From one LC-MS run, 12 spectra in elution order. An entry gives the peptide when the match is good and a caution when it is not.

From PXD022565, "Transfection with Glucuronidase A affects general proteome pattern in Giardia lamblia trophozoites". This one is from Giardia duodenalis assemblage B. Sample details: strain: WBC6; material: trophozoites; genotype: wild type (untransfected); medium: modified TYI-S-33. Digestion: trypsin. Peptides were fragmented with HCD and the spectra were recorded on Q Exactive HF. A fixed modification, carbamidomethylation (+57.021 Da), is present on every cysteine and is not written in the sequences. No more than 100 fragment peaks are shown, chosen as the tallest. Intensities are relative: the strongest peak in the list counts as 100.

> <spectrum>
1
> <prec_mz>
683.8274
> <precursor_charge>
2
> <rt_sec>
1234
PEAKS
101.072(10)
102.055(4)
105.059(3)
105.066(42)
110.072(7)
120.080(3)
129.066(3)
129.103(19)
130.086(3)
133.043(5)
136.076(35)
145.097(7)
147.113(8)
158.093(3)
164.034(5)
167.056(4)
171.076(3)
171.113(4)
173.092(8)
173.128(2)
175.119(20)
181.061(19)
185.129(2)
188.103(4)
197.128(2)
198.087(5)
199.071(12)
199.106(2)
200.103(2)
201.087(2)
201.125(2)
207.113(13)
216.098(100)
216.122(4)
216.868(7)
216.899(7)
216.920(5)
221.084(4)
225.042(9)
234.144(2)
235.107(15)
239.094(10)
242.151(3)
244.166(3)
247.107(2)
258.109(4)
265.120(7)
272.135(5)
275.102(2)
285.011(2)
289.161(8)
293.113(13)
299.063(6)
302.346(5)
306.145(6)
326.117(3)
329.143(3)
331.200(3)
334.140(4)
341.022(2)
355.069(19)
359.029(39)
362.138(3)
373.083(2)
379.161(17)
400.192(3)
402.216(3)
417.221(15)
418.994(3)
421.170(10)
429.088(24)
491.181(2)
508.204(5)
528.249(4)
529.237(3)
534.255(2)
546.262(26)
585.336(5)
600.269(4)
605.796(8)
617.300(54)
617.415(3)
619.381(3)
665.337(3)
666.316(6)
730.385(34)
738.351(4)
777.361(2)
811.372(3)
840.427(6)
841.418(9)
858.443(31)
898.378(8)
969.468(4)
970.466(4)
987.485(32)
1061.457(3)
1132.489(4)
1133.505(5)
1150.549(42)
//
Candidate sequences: not identified

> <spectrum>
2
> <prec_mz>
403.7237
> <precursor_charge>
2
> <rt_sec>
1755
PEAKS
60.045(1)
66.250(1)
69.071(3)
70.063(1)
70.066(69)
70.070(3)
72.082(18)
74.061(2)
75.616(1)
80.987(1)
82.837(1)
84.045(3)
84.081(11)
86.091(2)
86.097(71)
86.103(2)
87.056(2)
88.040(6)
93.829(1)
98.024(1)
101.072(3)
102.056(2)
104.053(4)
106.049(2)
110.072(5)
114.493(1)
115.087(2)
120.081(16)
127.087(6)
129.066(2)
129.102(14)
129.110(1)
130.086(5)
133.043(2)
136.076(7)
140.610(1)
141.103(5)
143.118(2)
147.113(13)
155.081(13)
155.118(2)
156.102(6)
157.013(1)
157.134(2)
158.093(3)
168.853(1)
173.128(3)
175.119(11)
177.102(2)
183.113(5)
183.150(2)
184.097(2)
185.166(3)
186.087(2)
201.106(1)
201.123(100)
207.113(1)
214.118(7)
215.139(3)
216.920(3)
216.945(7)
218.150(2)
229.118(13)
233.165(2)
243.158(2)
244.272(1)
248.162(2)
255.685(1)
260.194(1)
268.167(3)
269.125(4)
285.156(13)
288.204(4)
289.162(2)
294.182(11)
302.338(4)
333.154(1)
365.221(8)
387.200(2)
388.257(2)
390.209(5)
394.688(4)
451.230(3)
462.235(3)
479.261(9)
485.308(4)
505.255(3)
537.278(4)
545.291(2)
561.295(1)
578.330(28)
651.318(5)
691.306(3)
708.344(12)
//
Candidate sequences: {"DIVNAFK": "80%"}
What each peak is:
- 201.123: a2
- 86.097: immonium L/I
- 578.330: y5
- 72.082: immonium V
- 120.081: immonium F
- 129.102: y1-H2O
- 229.118: b2
- 147.113: y1
- 285.156: internal VNA
- 294.182: y2
- 84.081: immonium K-NH3
- 479.261: y4
- 365.221: y3
- 214.118: internal VN
- 88.040: a1
- 130.086: y1-NH3
- 158.093: internal NA-CO
- 462.235: y4-NH3
- 87.056: immonium N
- 186.087: internal NA
- 333.154: internal NAF

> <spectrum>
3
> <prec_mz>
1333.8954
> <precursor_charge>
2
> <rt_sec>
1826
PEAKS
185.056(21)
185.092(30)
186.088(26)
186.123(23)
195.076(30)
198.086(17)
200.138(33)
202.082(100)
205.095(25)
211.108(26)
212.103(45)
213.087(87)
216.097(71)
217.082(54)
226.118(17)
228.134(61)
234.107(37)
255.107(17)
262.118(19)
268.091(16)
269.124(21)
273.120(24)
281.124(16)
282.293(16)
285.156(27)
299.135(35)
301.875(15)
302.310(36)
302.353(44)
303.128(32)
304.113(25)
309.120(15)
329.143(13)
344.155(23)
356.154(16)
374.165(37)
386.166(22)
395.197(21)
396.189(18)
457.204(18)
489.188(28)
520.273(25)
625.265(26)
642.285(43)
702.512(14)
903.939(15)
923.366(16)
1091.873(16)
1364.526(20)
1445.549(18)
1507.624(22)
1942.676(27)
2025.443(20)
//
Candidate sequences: not identified

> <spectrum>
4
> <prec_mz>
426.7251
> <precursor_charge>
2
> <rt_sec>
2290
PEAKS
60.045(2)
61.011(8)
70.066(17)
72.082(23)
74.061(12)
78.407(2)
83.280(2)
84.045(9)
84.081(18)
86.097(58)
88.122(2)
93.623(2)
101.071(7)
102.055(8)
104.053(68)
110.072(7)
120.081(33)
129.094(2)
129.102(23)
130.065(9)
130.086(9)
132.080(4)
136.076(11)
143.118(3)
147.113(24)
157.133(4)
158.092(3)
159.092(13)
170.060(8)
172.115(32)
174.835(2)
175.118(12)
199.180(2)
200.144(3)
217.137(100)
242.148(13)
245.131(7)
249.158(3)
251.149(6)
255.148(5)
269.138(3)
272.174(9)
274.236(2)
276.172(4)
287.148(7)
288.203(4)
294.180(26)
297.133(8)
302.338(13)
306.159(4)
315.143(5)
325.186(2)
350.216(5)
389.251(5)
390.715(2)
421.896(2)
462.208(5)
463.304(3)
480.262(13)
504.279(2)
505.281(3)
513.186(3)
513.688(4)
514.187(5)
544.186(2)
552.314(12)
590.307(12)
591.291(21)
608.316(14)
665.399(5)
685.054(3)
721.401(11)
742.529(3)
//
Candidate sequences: {"MLANFTR": "70%"}
What each peak is:
- 217.137: a2
- 104.053: immonium M
- 86.097: immonium L/I
- 120.081: immonium F
- 591.291: y5-NH3
- 608.316: y5
- 590.307: y5-H2O
- 74.061: immonium T
- 175.118: y1
- 721.401: y6
- 245.131: b2
- 276.172: y2
- 158.092: y1-NH3
- 269.138: y4++

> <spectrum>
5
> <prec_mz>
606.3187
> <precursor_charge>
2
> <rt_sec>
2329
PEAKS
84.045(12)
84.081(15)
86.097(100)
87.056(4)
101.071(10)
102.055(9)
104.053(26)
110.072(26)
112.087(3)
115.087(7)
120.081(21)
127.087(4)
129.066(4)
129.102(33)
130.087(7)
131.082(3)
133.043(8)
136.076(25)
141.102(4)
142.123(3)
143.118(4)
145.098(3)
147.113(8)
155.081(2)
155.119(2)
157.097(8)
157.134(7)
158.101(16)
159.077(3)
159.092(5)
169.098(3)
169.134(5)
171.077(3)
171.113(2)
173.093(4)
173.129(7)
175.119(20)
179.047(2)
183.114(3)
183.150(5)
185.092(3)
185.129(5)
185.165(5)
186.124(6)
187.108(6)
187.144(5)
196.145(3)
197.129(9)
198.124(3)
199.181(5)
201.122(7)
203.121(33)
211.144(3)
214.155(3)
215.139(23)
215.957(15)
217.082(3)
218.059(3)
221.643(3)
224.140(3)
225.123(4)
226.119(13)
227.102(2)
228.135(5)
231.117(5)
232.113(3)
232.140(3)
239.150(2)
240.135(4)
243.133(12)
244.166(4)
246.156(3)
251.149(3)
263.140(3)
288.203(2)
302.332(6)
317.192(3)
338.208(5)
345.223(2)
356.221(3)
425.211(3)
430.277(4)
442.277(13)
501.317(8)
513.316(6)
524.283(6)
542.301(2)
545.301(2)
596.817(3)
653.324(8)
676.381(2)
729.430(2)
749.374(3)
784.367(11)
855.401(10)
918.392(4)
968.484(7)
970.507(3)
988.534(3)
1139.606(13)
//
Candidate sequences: none found

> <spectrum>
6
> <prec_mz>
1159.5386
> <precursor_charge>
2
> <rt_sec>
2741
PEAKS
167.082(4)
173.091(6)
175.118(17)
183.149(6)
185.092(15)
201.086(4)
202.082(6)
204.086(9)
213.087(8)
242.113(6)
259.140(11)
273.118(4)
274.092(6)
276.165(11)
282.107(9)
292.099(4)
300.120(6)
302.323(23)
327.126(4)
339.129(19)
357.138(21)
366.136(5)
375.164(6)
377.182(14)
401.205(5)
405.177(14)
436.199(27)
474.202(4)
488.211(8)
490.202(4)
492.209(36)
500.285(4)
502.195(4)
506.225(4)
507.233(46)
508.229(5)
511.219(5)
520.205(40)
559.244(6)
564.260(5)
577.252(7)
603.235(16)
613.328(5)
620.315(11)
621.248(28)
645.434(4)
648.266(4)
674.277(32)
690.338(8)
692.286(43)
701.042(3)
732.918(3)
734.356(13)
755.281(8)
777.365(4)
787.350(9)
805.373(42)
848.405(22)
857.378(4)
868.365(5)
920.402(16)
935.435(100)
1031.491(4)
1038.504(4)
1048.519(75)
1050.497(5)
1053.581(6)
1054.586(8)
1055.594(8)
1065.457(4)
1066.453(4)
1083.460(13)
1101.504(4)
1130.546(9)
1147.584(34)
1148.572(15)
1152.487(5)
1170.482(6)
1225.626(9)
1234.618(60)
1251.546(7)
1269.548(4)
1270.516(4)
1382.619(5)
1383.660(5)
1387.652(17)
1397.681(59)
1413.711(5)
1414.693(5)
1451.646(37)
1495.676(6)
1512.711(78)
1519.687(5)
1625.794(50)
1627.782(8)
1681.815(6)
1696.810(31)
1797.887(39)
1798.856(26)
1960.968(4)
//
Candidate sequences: none found

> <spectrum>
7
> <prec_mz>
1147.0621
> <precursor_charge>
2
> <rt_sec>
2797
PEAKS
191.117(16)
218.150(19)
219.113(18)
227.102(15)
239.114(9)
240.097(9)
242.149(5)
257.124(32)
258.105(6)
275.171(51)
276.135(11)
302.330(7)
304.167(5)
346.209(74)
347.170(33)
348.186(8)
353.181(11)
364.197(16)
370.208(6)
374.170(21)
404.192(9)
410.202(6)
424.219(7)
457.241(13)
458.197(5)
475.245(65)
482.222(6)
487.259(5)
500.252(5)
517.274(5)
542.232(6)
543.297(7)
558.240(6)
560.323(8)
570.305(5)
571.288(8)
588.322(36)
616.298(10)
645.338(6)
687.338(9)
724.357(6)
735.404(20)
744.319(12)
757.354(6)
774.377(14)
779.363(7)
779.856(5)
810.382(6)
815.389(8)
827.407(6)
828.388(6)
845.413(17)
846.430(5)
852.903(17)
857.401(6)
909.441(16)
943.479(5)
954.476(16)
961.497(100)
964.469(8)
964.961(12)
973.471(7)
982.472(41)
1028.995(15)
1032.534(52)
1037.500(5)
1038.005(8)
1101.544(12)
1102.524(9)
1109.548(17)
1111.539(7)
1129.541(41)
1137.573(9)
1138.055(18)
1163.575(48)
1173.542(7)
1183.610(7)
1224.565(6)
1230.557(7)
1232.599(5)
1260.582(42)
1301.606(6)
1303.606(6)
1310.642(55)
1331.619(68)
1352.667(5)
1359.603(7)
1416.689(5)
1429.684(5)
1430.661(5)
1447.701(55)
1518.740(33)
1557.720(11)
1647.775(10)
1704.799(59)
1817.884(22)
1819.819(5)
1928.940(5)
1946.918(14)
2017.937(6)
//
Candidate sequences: no reliable match

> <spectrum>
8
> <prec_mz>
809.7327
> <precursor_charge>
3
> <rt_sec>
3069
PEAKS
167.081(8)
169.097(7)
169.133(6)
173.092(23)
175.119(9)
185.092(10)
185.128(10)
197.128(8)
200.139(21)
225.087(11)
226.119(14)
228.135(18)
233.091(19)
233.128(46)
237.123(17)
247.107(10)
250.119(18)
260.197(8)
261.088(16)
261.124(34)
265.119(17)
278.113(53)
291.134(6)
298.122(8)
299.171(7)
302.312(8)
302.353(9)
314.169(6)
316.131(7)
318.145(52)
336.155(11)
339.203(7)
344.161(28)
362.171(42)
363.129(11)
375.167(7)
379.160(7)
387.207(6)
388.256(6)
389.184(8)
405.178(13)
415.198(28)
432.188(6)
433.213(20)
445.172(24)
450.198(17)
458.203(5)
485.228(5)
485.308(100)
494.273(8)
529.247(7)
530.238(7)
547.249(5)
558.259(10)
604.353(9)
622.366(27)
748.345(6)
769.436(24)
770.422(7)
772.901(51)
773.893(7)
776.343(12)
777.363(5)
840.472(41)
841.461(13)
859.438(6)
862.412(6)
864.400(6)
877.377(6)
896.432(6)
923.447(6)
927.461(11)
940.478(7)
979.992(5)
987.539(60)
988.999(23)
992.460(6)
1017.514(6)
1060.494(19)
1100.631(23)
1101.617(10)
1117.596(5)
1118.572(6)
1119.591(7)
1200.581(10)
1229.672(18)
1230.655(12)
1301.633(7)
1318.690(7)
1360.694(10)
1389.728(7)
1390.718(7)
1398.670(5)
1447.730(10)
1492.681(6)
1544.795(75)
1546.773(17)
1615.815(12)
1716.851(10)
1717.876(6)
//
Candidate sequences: unknown

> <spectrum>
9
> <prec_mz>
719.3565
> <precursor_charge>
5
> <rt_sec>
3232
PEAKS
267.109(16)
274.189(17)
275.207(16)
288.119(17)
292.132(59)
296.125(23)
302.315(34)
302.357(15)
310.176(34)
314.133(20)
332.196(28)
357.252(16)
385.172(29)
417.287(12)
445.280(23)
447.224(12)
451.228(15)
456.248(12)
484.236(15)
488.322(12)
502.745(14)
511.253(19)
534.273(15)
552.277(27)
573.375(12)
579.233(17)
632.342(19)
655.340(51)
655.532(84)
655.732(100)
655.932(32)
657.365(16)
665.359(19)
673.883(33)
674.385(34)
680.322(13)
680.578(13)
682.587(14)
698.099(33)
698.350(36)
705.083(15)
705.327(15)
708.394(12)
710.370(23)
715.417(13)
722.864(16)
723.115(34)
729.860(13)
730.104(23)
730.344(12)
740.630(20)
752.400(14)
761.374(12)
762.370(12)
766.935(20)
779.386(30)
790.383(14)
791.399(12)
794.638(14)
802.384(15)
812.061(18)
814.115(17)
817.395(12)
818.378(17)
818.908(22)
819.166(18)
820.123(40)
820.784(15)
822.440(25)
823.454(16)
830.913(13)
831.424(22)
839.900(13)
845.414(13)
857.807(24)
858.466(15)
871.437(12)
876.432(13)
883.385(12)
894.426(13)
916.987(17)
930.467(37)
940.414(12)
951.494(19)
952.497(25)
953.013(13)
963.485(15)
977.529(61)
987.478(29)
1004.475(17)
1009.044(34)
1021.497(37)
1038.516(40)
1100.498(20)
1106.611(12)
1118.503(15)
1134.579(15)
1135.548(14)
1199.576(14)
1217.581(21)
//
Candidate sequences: no confident match

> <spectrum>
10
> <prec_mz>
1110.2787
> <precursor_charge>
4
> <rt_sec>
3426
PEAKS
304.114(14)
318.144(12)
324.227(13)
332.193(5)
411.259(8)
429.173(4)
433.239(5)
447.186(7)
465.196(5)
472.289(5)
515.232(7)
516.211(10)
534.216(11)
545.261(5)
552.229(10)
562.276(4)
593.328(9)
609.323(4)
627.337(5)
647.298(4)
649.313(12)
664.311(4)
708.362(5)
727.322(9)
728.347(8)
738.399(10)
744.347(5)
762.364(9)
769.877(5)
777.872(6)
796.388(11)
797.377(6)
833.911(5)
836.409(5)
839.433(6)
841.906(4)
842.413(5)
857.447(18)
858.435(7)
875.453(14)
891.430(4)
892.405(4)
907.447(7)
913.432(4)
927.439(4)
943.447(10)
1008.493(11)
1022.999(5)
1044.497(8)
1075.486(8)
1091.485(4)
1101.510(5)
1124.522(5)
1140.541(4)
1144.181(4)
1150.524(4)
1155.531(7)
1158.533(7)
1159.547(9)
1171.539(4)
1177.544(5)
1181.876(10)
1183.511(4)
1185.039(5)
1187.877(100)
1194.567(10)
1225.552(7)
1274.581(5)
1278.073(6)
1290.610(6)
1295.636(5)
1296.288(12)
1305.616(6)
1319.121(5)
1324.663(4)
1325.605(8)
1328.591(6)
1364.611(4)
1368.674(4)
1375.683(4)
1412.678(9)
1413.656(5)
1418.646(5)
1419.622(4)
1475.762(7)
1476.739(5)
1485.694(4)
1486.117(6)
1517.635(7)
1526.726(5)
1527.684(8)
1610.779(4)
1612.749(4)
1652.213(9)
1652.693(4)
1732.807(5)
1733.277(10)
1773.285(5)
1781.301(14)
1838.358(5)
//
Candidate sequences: no peptide assigned

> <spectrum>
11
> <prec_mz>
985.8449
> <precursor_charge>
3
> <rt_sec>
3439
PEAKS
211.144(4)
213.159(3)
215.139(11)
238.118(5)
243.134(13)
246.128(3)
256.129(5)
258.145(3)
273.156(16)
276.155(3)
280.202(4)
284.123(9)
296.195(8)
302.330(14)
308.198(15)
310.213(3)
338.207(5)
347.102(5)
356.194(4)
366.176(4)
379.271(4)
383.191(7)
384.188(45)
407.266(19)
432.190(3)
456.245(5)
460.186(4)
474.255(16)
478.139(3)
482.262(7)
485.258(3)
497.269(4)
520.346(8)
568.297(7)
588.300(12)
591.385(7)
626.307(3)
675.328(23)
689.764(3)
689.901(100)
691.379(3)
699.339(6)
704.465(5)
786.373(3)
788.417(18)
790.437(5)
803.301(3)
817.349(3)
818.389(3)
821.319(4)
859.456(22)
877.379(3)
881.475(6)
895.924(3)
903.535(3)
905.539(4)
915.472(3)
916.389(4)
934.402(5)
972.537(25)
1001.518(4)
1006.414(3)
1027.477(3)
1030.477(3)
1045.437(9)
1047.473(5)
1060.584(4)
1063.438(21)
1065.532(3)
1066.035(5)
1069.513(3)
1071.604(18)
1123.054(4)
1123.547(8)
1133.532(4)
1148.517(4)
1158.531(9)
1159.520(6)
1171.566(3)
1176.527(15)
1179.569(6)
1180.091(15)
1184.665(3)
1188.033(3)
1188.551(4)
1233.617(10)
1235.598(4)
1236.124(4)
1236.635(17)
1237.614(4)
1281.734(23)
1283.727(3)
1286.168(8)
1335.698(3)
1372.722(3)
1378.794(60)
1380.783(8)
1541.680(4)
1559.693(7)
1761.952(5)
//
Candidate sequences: unidentified

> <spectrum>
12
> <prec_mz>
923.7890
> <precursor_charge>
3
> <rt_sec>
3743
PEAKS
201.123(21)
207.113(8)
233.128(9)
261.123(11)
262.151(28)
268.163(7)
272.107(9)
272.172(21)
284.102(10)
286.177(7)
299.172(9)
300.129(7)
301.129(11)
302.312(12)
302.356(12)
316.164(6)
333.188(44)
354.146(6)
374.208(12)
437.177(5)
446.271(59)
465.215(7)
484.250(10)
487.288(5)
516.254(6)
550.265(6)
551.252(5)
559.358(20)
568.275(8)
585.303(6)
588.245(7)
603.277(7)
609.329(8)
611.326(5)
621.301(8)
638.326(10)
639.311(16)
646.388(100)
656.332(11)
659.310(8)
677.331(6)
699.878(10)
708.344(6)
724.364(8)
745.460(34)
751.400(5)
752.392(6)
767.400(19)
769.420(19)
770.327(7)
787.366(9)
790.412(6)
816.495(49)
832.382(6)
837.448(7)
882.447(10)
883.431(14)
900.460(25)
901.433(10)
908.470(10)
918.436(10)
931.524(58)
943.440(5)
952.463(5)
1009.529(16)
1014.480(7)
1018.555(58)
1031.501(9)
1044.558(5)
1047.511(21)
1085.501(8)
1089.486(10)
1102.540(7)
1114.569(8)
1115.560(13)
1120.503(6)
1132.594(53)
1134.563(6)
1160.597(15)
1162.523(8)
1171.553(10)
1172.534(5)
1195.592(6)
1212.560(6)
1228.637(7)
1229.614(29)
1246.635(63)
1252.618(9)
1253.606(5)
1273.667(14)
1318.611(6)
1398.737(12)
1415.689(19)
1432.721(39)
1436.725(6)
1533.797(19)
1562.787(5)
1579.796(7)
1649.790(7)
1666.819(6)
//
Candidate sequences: {"LANGQTALMMASFWNNSDAVSILASR as its M+1 isotope": "90%"}
Chemical formula: C119H190N34O38S2
Monoisotopic mass: 2767.3422 Da
Cleavages seen: 21 of 25
What each peak is:
- 646.388: y6
- 1246.635: y12
- 446.271: y4
- 1018.555: y10
- 931.524: y9
- 1132.594: y11
- 816.495: y8
- 333.188: y3
- 1432.721: y13
- 745.460: y7
- 1229.614: y12-NH3
- 262.151: y2
- 900.460: b9
- 201.123: internal SI
- 559.358: y5
- 769.420: b8
- 1415.689: y13-NH3
- 639.311: b7-NH3
- 883.431: b9-NH3
- 1115.560: y11-NH3
- 656.332: b7
- 301.129: internal WN
- 882.447: b9-H2O
- 484.250: b5
- 1171.553: b12-H2O
- 638.326: b7-H2O
- 1031.501: b10
- 299.172: b3
- 1085.501: b11-NH3
- 568.275: b6-NH3
- 1228.637: y12-H2O
- 286.177: internal TAL
- 1102.540: b11
- 1579.796: y14
- 300.129: internal NGQ
- 1649.790: y15-NH3
- 1014.480: b10-NH3
- 708.344: y13-NH3++
- 752.392: b8-NH3
- 316.164: y3-NH3
- 585.303: b6
- 1666.819: y15
- 1172.534: b12-NH3